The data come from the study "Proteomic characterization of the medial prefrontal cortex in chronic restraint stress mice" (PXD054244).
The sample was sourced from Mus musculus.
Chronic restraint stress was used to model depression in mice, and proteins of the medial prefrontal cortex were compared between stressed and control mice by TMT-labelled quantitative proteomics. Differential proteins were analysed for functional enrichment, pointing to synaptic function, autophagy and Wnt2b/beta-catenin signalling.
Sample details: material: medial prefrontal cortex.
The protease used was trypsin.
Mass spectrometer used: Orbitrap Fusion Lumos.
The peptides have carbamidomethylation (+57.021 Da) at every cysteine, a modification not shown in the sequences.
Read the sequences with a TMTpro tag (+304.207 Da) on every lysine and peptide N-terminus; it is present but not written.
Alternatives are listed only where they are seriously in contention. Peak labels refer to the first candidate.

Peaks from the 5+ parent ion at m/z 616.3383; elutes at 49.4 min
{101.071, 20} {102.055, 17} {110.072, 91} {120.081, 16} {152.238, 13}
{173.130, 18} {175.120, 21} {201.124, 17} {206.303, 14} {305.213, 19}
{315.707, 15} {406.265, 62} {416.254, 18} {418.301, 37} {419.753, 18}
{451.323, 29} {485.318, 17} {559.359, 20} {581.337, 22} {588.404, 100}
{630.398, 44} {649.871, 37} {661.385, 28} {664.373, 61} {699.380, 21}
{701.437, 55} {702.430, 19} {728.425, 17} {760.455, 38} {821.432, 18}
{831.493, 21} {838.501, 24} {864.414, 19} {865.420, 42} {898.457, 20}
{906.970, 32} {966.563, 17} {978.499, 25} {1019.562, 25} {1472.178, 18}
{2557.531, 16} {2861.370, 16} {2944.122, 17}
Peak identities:
- 101.071: imm(Q)
- 102.055: imm(E)
- 110.072: imm(H)
- 173.130: internal VT-CO
- 175.120: y1
- 201.124: internal VT
- 315.707: y6^2
- 418.301: b1
- 419.753: y8^2
- 559.359: y5
- 581.337: b7^2
- 630.398: y6
- 649.871: b8^2
- 664.373: b3
- 701.437: y7
- 821.432: b11^2
- 838.501: y8
- 898.457: b13-NH3^2
- 906.970: b13^2
- 966.563: y9
Top hit: LMDLLDRHVEDGNVTVQHAALSALR - 99%
Modifications: only the fixed ones
Formula: C126[13C]7H222N38[15N]2O41S
Intensity explained: 50%
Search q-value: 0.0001
Measured neutral mass: 3076.655 Da
Stretches of unproven order: M2-D3, L4-R7, V9-D11, G12-N13, V14-V16, L21-L24